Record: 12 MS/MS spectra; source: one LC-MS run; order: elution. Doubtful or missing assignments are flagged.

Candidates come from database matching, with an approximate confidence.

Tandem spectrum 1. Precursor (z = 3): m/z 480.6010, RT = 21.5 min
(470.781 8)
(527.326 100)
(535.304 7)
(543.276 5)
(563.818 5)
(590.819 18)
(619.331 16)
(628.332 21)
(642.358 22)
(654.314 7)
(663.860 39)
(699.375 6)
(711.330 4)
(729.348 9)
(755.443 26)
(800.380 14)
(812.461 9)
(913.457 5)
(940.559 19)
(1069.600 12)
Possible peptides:
1) LAE[Carbamidomethyl]EGKLDPVVGR - tentative
2) LAEE[Carbamidomethyl]GKLDPVVGR - speculative
Same sequence; the site is what is uncertain.
Ion assignments (top candidate):
(470.781 8) [y9++]
(527.326 100) [y5]
(535.304 7) [y10++]
(543.276 5) [none]
(563.818 5) [none]
(590.819 18) [none]
(619.331 16) [y11-H2O++]
(628.332 21) [y11++]
(642.358 22) [y6]
(654.314 7) [none]
(663.860 39) [y12++]
(699.375 6) [none]
(711.330 4) [none]
(729.348 9) [none]
(755.443 26) [y7]
(800.380 14) [none]
(812.461 9) [none]
(913.457 5) [b8]
(940.559 19) [y9]
(1069.600 12) [y10]

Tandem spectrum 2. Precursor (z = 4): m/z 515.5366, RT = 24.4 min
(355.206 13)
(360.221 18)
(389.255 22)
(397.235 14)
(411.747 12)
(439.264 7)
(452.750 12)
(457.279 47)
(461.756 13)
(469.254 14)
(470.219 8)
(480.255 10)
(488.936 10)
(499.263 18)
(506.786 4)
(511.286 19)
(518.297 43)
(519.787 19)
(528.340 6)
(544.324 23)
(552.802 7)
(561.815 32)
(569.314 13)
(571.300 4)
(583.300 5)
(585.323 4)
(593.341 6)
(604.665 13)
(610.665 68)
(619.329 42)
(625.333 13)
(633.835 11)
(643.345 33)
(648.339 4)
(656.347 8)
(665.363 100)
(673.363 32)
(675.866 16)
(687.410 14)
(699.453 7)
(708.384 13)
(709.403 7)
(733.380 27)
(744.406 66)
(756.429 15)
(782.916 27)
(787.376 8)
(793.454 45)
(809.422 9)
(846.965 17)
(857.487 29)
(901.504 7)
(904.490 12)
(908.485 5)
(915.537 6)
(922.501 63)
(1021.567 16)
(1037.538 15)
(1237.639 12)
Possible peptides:
1) AGTVTANIPQAIEEFKK[Carbamidomethyl]GK - speculative
Ion assignments:
(355.206 13) [none]
(360.221 18) [none]
(389.255 22) [y3]
(397.235 14) [y6++]
(411.747 12) [none]
(439.264 7) [none]
(452.750 12) [y7-H2O++]
(457.279 47) [none]
(461.756 13) [y7++]
(469.254 14) [none]
(470.219 8) [none]
(480.255 10) [none]
(488.936 10) [none]
(499.263 18) [none]
(506.786 4) [none]
(511.286 19) [precursor-NH3++++]
(518.297 43) [y8++]
(519.787 19) [none]
(528.340 6) [none]
(544.324 23) [none]
(552.802 7) [none]
(561.815 32) [none]
(569.314 13) [none]
(571.300 4) [none]
(583.300 5) [none]
(585.323 4) [none]
(593.341 6) [none]
(604.665 13) [none]
(610.665 68) [y16+++]
(619.329 42) [b17+++]
(625.333 13) [none]
(633.835 11) [none]
(643.345 33) [none]
(648.339 4) [none]
(656.347 8) [none]
(665.363 100) [none]
(673.363 32) [none]
(675.866 16) [none]
(687.410 14) [none]
(699.453 7) [none]
(708.384 13) [none]
(709.403 7) [none]
(733.380 27) [none]
(744.406 66) [none]
(756.429 15) [none]
(782.916 27) [none]
(787.376 8) [none]
(793.454 45) [y6]
(809.422 9) [none]
(846.965 17) [none]
(857.487 29) [none]
(901.504 7) [none]
(904.490 12) [y7-H2O]
(908.485 5) [none]
(915.537 6) [none]
(922.501 63) [y7]
(1021.567 16) [none]
(1037.538 15) [none]
(1237.639 12) [none]

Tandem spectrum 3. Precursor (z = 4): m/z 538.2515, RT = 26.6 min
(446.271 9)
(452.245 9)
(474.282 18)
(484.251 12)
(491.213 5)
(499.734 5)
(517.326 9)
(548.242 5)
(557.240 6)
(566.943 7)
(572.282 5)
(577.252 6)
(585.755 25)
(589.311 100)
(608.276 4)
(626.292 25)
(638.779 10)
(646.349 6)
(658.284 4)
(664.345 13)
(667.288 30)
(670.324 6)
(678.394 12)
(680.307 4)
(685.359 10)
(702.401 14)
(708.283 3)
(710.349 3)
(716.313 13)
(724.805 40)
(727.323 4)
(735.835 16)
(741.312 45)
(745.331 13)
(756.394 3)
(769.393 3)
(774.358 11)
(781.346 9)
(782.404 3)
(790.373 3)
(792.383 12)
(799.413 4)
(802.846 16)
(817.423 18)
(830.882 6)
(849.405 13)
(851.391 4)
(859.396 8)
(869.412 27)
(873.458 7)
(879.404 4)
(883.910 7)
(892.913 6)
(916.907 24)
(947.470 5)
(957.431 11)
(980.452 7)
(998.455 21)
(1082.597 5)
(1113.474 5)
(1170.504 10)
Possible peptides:
1) RIGFDLDYD[Carbamidomethyl]EKDSSYNR - fair
Ion assignments:
(446.271 9) [none]
(452.245 9) [none]
(474.282 18) [b4]
(484.251 12) [none]
(491.213 5) [y8-NH3++]
(499.734 5) [y8++]
(517.326 9) [none]
(548.242 5) [none]
(557.240 6) [none]
(566.943 7) [none]
(572.282 5) [b5-NH3]
(577.252 6) [none]
(585.755 25) [y9++]
(589.311 100) [b5]
(608.276 4) [y5-H2O]
(626.292 25) [y5]
(638.779 10) [none]
(646.349 6) [none]
(658.284 4) [y10-H2O++]
(664.345 13) [none]
(667.288 30) [y10++]
(670.324 6) [none]
(678.394 12) [none]
(680.307 4) [none]
(685.359 10) [none]
(702.401 14) [b6]
(708.283 3) [none]
(710.349 3) [none]
(716.313 13) [none]
(724.805 40) [y11++]
(727.323 4) [none]
(735.835 16) [none]
(741.312 45) [y6]
(745.331 13) [none]
(756.394 3) [none]
(769.393 3) [none]
(774.358 11) [none]
(781.346 9) [y12++]
(782.404 3) [none]
(790.373 3) [none]
(792.383 12) [none]
(799.413 4) [b7-H2O]
(802.846 16) [none]
(817.423 18) [b7]
(830.882 6) [none]
(849.405 13) [none]
(851.391 4) [none]
(859.396 8) [none]
(869.412 27) [y7]
(873.458 7) [none]
(879.404 4) [none]
(883.910 7) [none]
(892.913 6) [none]
(916.907 24) [none]
(947.470 5) [none]
(957.431 11) [none]
(980.452 7) [y8-H2O]
(998.455 21) [y8]
(1082.597 5) [none]
(1113.474 5) [none]
(1170.504 10) [y9]

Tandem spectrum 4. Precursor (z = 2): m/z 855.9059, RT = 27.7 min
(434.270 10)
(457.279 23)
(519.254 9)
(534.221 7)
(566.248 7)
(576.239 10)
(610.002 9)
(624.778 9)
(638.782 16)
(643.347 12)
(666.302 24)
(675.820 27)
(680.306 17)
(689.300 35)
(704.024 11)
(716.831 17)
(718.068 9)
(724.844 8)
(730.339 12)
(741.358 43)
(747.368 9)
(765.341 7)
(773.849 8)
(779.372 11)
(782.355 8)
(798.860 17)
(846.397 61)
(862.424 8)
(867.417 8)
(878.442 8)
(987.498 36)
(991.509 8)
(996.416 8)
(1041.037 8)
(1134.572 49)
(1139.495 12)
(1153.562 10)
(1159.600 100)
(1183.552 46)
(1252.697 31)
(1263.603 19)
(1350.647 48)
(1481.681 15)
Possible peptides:
1) LDMSEFMERHTVSK with an M+1 precursor - firm
Chemical formula: C72H116N20O24S2
Cleavages seen: 10 of 13
Ion assignments:
(434.270 10) [none]
(457.279 23) [none]
(519.254 9) [none]
(534.221 7) [none]
(566.248 7) [none]
(576.239 10) [b5]
(610.002 9) [none]
(624.778 9) [none]
(638.782 16) [b10++]
(643.347 12) [none]
(666.302 24) [none]
(675.820 27) [y11++]
(680.306 17) [b11-H2O++]
(689.300 35) [b11++]
(704.024 11) [none]
(716.831 17) [none]
(718.068 9) [none]
(724.844 8) [none]
(730.339 12) [none]
(741.358 43) [y12++]
(747.368 9) [none]
(765.341 7) [none]
(773.849 8) [b13-NH3++]
(779.372 11) [none]
(782.355 8) [b13++]
(798.860 17) [y13++]
(846.397 61) [precursor-H2O++]
(862.424 8) [none]
(867.417 8) [none]
(878.442 8) [none]
(987.498 36) [y8]
(991.509 8) [none]
(996.416 8) [none]
(1041.037 8) [none]
(1134.572 49) [y9]
(1139.495 12) [b9]
(1153.562 10) [none]
(1159.600 100) [none]
(1183.552 46) [none]
(1252.697 31) [none]
(1263.603 19) [y10]
(1350.647 48) [y11]
(1481.681 15) [y12]

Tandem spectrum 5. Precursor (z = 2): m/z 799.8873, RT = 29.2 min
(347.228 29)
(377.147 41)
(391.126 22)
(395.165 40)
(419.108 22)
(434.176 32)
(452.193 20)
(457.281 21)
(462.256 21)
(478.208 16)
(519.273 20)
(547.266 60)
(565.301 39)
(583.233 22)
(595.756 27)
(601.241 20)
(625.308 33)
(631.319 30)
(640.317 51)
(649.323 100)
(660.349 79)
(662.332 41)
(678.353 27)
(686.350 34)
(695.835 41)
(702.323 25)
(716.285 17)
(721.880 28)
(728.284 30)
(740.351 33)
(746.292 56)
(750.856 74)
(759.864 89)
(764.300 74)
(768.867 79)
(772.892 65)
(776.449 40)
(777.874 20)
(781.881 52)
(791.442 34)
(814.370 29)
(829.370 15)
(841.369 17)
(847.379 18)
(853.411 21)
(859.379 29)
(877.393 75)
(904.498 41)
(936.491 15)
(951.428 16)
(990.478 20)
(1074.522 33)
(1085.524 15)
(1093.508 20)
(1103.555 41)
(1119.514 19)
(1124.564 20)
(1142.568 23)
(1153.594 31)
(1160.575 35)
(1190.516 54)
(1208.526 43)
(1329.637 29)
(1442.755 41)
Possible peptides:
1) EQHTLIIYDDLSK, carrying an aluminium ion in place of three protons (+23.958 Da) at an undetermined site - good
Ion assignments:
(347.228 29) [y3]
(377.147 41) [none]
(391.126 22) [none]
(395.165 40) [b3]
(419.108 22) [none]
(434.176 32) [none]
(452.193 20) [none]
(457.281 21) [none]
(462.256 21) [y4]
(478.208 16) [b4-H2O]
(519.273 20) [none]
(547.266 60) [none]
(565.301 39) [none]
(583.233 22) [y5-H2O]
(595.756 27) [none]
(601.241 20) [y5]
(625.308 33) [none]
(631.319 30) [none]
(640.317 51) [none]
(649.323 100) [none]
(660.349 79) [none]
(662.332 41) [y11-H2O++]
(678.353 27) [none]
(686.350 34) [none]
(695.835 41) [none]
(702.323 25) [none]
(716.285 17) [none]
(721.880 28) [none]
(728.284 30) [none]
(740.351 33) [none]
(746.292 56) [y6-H2O]
(750.856 74) [none]
(759.864 89) [none]
(764.300 74) [y6]
(768.867 79) [none]
(772.892 65) [none]
(776.449 40) [none]
(777.874 20) [none]
(781.881 52) [none]
(791.442 34) [none]
(814.370 29) [none]
(829.370 15) [none]
(841.369 17) [none]
(847.379 18) [none]
(853.411 21) [none]
(859.379 29) [y7-H2O]
(877.393 75) [y7]
(904.498 41) [none]
(936.491 15) [none]
(951.428 16) [none]
(990.478 20) [y8]
(1074.522 33) [none]
(1085.524 15) [y9-H2O]
(1093.508 20) [none]
(1103.555 41) [y9]
(1119.514 19) [b9-H2O]
(1124.564 20) [none]
(1142.568 23) [none]
(1153.594 31) [none]
(1160.575 35) [none]
(1190.516 54) [none]
(1208.526 43) [none]
(1329.637 29) [none]
(1442.755 41) [none]

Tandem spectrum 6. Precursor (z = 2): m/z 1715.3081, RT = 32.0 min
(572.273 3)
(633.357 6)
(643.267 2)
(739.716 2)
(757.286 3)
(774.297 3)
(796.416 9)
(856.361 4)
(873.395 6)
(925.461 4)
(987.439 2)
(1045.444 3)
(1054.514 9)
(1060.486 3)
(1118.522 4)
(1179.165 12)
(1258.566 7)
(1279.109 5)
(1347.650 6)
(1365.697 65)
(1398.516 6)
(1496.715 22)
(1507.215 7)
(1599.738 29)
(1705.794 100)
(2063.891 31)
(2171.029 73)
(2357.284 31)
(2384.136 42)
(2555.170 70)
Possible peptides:
1) MVGENNEVTANVGGGSSSNKMPTLEEYGTNLTK with an M+1 precursor - good
Chemical formula: C141H230N40O55S2
Cleavages seen: 10 of 32
Ion assignments:
(572.273 3) [none]
(633.357 6) [y6]
(643.267 2) [none]
(739.716 2) [none]
(757.286 3) [b7-NH3]
(774.297 3) [b7]
(796.416 9) [y7]
(856.361 4) [b8-NH3]
(873.395 6) [none]
(925.461 4) [y8]
(987.439 2) [none]
(1045.444 3) [b10]
(1054.514 9) [y9]
(1060.486 3) [none]
(1118.522 4) [none]
(1179.165 12) [none]
(1258.566 7) [b12]
(1279.109 5) [none]
(1347.650 6) [y12-H2O]
(1365.697 65) [y12]
(1398.516 6) [none]
(1496.715 22) [y13]
(1507.215 7) [none]
(1599.738 29) [y31++]
(1705.794 100) [precursor-H2O++]
(2063.891 31) [b21]
(2171.029 73) [y21]
(2357.284 31) [none]
(2384.136 42) [y23]
(2555.170 70) [none]

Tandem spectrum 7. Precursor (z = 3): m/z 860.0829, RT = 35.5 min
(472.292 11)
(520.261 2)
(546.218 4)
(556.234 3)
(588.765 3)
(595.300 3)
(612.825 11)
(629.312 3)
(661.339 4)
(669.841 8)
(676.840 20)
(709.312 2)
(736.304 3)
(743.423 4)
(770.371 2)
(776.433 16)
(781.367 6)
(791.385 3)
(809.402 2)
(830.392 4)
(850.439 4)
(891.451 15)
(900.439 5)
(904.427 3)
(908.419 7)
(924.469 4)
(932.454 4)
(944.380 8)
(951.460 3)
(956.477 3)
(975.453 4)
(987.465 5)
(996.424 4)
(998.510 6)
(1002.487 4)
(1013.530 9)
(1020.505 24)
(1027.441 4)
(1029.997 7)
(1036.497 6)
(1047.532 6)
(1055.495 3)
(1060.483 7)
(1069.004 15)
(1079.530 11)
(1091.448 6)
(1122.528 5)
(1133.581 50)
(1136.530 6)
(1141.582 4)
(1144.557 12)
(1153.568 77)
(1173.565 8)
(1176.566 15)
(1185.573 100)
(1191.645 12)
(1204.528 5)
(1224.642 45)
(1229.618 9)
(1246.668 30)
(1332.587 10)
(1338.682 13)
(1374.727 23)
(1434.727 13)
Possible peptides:
1) AHPDVFNM[Dioxidation]M[Oxidation]LQILEDGRLTDSK - good
Chemical formula: C109H176N30O38S2
Cleavages seen: 13 of 21
Ion assignments:
(472.292 11) [none]
(520.261 2) [b5]
(546.218 4) [b9++]
(556.234 3) [none]
(588.765 3) [none]
(595.300 3) [none]
(612.825 11) [none]
(629.312 3) [none]
(661.339 4) [none]
(669.841 8) [none]
(676.840 20) [none]
(709.312 2) [none]
(736.304 3) [int. PDVFNM[Dioxidation]]
(743.423 4) [none]
(770.371 2) [none]
(776.433 16) [y7]
(781.367 6) [b7]
(791.385 3) [none]
(809.402 2) [y14-NH3++]
(830.392 4) [none]
(850.439 4) [none]
(891.451 15) [y8]
(900.439 5) [none]
(904.427 3) [none]
(908.419 7) [none]
(924.469 4) [y16-CH4SO++]
(932.454 4) [none]
(944.380 8) [b8]
(951.460 3) [none]
(956.477 3) [y16++]
(975.453 4) [none]
(987.465 5) [none]
(996.424 4) [none]
(998.510 6) [none]
(1002.487 4) [y9-H2O]
(1013.530 9) [none]
(1020.505 24) [y9]
(1027.441 4) [none]
(1029.997 7) [y17++]
(1036.497 6) [none]
(1047.532 6) [y18-CH4SO++]
(1055.495 3) [none]
(1060.483 7) [none]
(1069.004 15) [none]
(1079.530 11) [y18++]
(1091.448 6) [b9]
(1122.528 5) [none]
(1133.581 50) [y10]
(1136.530 6) [none]
(1141.582 4) [none]
(1144.557 12) [none]
(1153.568 77) [y20-CH4SO++]
(1173.565 8) [none]
(1176.566 15) [y20-H2O++]
(1185.573 100) [y20++]
(1191.645 12) [none]
(1204.528 5) [b10]
(1224.642 45) [none]
(1229.618 9) [y11-NH3]
(1246.668 30) [y11]
(1332.587 10) [b11]
(1338.682 13) [none]
(1374.727 23) [y12]
(1434.727 13) [none]

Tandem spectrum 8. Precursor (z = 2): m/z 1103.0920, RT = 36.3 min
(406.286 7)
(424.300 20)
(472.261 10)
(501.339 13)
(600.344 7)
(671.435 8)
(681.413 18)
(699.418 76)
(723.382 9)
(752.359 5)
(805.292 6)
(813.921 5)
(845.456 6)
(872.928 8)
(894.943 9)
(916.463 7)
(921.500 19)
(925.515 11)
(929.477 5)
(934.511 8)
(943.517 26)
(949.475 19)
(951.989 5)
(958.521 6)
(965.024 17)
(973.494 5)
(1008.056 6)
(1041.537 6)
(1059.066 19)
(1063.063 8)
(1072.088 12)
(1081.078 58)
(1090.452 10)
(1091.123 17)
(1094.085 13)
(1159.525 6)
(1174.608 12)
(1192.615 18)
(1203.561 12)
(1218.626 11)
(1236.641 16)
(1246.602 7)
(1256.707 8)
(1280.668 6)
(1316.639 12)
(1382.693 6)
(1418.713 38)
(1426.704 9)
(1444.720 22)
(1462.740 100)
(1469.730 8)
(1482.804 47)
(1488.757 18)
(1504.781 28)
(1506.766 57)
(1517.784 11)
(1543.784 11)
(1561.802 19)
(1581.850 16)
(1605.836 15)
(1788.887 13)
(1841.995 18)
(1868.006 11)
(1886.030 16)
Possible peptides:
1) FQPVKVPEPTVDETIQILK + an aluminium ion in place of three protons (+23.958 Da) (site open) - tentative
Ion assignments:
(406.286 7) [none]
(424.300 20) [none]
(472.261 10) [b4]
(501.339 13) [y4]
(600.344 7) [b5]
(671.435 8) [none]
(681.413 18) [b6-H2O]
(699.418 76) [b6]
(723.382 9) [none]
(752.359 5) [none]
(805.292 6) [none]
(813.921 5) [none]
(845.456 6) [none]
(872.928 8) [none]
(894.943 9) [none]
(916.463 7) [none]
(921.500 19) [none]
(925.515 11) [b8]
(929.477 5) [none]
(934.511 8) [none]
(943.517 26) [none]
(949.475 19) [none]
(951.989 5) [none]
(958.521 6) [none]
(965.024 17) [none]
(973.494 5) [b17++]
(1008.056 6) [none]
(1041.537 6) [none]
(1059.066 19) [none]
(1063.063 8) [none]
(1072.088 12) [none]
(1081.078 58) [none]
(1090.452 10) [none]
(1091.123 17) [none]
(1094.085 13) [precursor-H2O++]
(1159.525 6) [none]
(1174.608 12) [none]
(1192.615 18) [none]
(1203.561 12) [none]
(1218.626 11) [none]
(1236.641 16) [none]
(1246.602 7) [none]
(1256.707 8) [none]
(1280.668 6) [y11]
(1316.639 12) [none]
(1382.693 6) [none]
(1418.713 38) [none]
(1426.704 9) [none]
(1444.720 22) [none]
(1462.740 100) [none]
(1469.730 8) [none]
(1482.804 47) [none]
(1488.757 18) [y13-H2O]
(1504.781 28) [none]
(1506.766 57) [y13]
(1517.784 11) [none]
(1543.784 11) [none]
(1561.802 19) [none]
(1581.850 16) [none]
(1605.836 15) [y14]
(1788.887 13) [none]
(1841.995 18) [none]
(1868.006 11) [none]
(1886.030 16) [none]

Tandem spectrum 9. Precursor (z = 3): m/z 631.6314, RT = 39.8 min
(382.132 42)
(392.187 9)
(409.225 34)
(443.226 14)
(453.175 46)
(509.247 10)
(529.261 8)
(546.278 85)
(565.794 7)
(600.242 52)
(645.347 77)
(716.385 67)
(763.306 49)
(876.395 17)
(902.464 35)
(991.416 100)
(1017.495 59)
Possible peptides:
1) [Formyl]-SEHAFYLDWAVHSFR - tentative
2) S[Formyl]EHAFYLDWAVHSFR - speculative
Same sequence; the site is what is uncertain.
Ion assignments (top candidate):
(382.132 42) [b3]
(392.187 9) [y3-NH3]
(409.225 34) [y3]
(443.226 14) [y7-NH3++]
(453.175 46) [b4]
(509.247 10) [y8++]
(529.261 8) [y4-NH3]
(546.278 85) [y4]
(565.794 7) [y9++]
(600.242 52) [b5]
(645.347 77) [y5]
(716.385 67) [y6]
(763.306 49) [b6]
(876.395 17) [b7]
(902.464 35) [y7]
(991.416 100) [b8]
(1017.495 59) [y8]

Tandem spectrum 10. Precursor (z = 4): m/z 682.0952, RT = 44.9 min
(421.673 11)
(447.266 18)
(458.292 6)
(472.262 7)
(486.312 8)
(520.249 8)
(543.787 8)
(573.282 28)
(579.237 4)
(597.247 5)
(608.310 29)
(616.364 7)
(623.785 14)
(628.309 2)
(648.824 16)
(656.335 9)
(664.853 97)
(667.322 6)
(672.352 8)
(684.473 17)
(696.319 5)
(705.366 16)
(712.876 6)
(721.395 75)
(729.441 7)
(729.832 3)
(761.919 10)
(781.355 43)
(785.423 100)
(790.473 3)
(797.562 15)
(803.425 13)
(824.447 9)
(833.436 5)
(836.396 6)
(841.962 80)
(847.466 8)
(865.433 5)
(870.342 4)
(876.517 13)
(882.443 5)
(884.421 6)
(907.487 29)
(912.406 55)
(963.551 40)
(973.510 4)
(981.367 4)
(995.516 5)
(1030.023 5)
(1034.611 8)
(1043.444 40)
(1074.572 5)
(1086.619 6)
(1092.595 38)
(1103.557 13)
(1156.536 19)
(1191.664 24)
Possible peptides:
1) AHPDVFNMMLQILEDGRLTD[Dehydrated]SKGR - speculative
2) AHPDVFNMMLQILED[Dehydrated]GRLTDSKGR - speculative
3) AHPDVFNMMLQILEDGRLT[Dehydrated]DSKGR - speculative
Same sequence; the site is what is uncertain.
Ion assignments (top candidate):
(421.673 11) [none]
(447.266 18) [y4]
(458.292 6) [none]
(472.262 7) [none]
(486.312 8) [none]
(520.249 8) [b5]
(543.787 8) [y10++]
(573.282 28) [none]
(579.237 4) [none]
(597.247 5) [none]
(608.310 29) [y11++]
(616.364 7) [none]
(623.785 14) [none]
(628.309 2) [y6-NH3]
(648.824 16) [none]
(656.335 9) [y12-NH3++]
(664.853 97) [y12++]
(667.322 6) [b6]
(672.352 8) [none]
(684.473 17) [none]
(696.319 5) [none]
(705.366 16) [none]
(712.876 6) [y13-NH3++]
(721.395 75) [y13++]
(729.441 7) [none]
(729.832 3) [none]
(761.919 10) [none]
(781.355 43) [b7]
(785.423 100) [y14++]
(790.473 3) [none]
(797.562 15) [none]
(803.425 13) [none]
(824.447 9) [none]
(833.436 5) [y15-NH3++]
(836.396 6) [none]
(841.962 80) [y15++]
(847.466 8) [none]
(865.433 5) [none]
(870.342 4) [none]
(876.517 13) [none]
(882.443 5) [none]
(884.421 6) [none]
(907.487 29) [y16++]
(912.406 55) [b8]
(963.551 40) [none]
(973.510 4) [none]
(981.367 4) [none]
(995.516 5) [none]
(1030.023 5) [y18++]
(1034.611 8) [none]
(1043.444 40) [b9]
(1074.572 5) [none]
(1086.619 6) [none]
(1092.595 38) [none]
(1103.557 13) [y19++]
(1156.536 19) [b10]
(1191.664 24) [none]

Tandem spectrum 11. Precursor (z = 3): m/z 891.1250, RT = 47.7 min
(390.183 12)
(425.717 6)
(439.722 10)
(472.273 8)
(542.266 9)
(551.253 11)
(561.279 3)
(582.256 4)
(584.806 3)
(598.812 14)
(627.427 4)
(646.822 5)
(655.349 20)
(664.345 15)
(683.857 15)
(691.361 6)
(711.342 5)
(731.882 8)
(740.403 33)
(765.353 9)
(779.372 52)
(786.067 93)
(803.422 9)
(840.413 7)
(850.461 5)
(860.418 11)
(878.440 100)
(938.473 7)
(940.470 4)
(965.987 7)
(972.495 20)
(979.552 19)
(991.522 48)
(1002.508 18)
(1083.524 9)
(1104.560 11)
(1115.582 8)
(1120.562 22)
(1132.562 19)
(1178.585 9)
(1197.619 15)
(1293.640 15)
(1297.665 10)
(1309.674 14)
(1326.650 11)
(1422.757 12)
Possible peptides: unassigned

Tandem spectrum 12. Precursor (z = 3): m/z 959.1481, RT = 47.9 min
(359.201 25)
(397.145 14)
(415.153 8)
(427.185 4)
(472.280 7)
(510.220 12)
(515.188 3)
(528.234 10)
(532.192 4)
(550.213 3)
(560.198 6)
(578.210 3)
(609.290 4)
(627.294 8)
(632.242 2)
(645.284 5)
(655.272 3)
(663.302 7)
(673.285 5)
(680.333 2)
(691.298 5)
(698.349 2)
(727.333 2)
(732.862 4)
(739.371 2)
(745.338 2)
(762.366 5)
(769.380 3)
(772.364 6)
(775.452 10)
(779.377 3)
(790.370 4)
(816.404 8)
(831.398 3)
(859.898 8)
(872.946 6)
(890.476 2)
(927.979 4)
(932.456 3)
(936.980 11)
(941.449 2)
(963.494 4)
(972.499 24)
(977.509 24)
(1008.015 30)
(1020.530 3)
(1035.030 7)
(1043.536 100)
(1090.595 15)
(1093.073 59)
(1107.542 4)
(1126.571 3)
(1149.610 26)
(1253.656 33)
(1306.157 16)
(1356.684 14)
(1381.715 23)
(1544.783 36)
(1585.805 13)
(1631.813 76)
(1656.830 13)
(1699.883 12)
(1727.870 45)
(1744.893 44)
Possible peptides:
1) YTD[Dehydrated]ESLVAAAQLSYQYISDRFLPDK - tentative
2) YTDE[Dehydrated]SLVAAAQLSYQYISDRFLPDK - speculative
3) YTDES[Dehydrated]LVAAAQLSYQYISDRFLPDK - speculative
Same sequence; the site is what is uncertain.
Ion assignments (top candidate):
(359.201 25) [none]
(397.145 14) [none]
(415.153 8) [none]
(427.185 4) [int. D[Dehydrated]ESL]
(472.280 7) [y4]
(510.220 12) [none]
(515.188 3) [none]
(528.234 10) [none]
(532.192 4) [none]
(550.213 3) [a5]
(560.198 6) [b5-H2O]
(578.210 3) [b5]
(609.290 4) [none]
(627.294 8) [none]
(632.242 2) [none]
(645.284 5) [none]
(655.272 3) [none]
(663.302 7) [a6]
(673.285 5) [b6-H2O]
(680.333 2) [none]
(691.298 5) [b6]
(698.349 2) [none]
(727.333 2) [none]
(732.862 4) [none]
(739.371 2) [none]
(745.338 2) [none]
(762.366 5) [a7]
(769.380 3) [none]
(772.364 6) [none]
(775.452 10) [y6]
(779.377 3) [none]
(790.370 4) [b7]
(816.404 8) [y13++]
(831.398 3) [none]
(859.898 8) [none]
(872.946 6) [y14++]
(890.476 2) [y7]
(927.979 4) [y15-H2O++]
(932.456 3) [none]
(936.980 11) [y15++]
(941.449 2) [none]
(963.494 4) [y16-H2O++]
(972.499 24) [y16++]
(977.509 24) [y8]
(1008.015 30) [y17++]
(1020.530 3) [none]
(1035.030 7) [y18-NH3++]
(1043.536 100) [y18++]
(1090.595 15) [y9]
(1093.073 59) [y19++]
(1107.542 4) [none]
(1126.571 3) [none]
(1149.610 26) [y20++]
(1253.656 33) [y10]
(1306.157 16) [y23++]
(1356.684 14) [y24++]
(1381.715 23) [y11]
(1544.783 36) [y12]
(1585.805 13) [none]
(1631.813 76) [y13]
(1656.830 13) [none]
(1699.883 12) [none]
(1727.870 45) [y14-NH3]
(1744.893 44) [y14]

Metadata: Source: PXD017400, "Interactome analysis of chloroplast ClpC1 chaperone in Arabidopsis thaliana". Sample species: Arabidopsis thaliana. The sample: material: rosette leaf, StrepTactin affinity eluate. The protease here was trypsin. For these measurements the instrument was Q Exactive.